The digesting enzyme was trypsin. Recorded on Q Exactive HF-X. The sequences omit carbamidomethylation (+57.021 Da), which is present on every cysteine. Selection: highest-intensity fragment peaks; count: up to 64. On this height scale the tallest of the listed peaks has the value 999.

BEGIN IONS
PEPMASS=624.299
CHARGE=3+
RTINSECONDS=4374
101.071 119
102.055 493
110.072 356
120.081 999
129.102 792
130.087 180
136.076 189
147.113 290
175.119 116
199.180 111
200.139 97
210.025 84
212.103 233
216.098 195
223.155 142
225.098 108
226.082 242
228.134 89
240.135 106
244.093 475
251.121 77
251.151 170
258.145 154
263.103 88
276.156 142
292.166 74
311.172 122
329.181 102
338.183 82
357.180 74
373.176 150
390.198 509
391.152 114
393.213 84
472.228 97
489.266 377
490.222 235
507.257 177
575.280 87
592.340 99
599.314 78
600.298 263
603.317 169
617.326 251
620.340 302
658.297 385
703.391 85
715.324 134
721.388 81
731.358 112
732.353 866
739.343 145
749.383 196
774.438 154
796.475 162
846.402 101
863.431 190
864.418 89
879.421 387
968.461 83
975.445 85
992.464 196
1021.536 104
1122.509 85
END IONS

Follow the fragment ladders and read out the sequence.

The precursor is at m/z 624.299, its charge is 3+, and its neutral mass is 1869.875 Da.

From the C-terminus, the y series, with water plus one proton (19.018) as its origin:
y1 147.113: +128.095 = K
y2 276.156: +129.043 = E
y3 390.198: +114.042 = N
y4 489.266: +99.068 = V
y5 617.326: +128.060 = Q
y6 732.353: +115.027 = D
y7 879.421: +147.068 = F
y9 1122.509: +243.088 = perhaps D + Q, or E + N, or G + W (order unknown)
The last y ion falls 748.37 short of MH+, which corresponds to an unresolved gap

b series (read from the N-terminus; start 1.007, a proton):
b2 292.166: +291.159 = perhaps K + Y (order unknown)
b3 393.213: +101.047 = T
b4 507.257: +114.044 = N
b5 620.340: +113.083 = L/I
b6 749.383: +129.043 = E
b7 863.431: +114.048 = N
b8 992.464: +129.033 = E

Result: (291.159 Da)TNLENEFDQVNEK, incomplete where a mass is shown. Read L as L or I.

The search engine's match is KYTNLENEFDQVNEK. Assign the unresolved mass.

KY weighs 291.158, for the gap of 291.159.
Its calculated mass is 1869.874 Da, and the precursor gives 1869.875.

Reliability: confident
Ion assignments: immonium Q at 101.071, immonium E at 102.055, immonium F at 120.081, y1-H2O at 129.102, y1-NH3 at 130.087, immonium Y at 136.076, y1 at 147.113, int NL-CO at 200.139, int TN at 216.098, int EN-H2O at 226.082, int NL at 228.134, int EN at 244.093, y2-H2O at 258.145, int FD at 263.103, y2 at 276.156, b2 at 292.166, int TNL-H2O at 311.172, int TNL at 329.181, y3-NH3 at 373.176, y3 at 390.198, b3 at 393.213, y4 at 489.266, b4 at 507.257, y5-H2O at 599.314, y5-NH3 at 600.298, b5-NH3 at 603.317, y5 at 617.326, b5 at 620.340, y6-NH3 at 715.324, a6 at 721.388, y6 at 732.353, b6 at 749.383, b7-NH3 at 846.402, b7 at 863.431, y7 at 879.421, b8-NH3 at 975.445, b8 at 992.464, y9 at 1122.509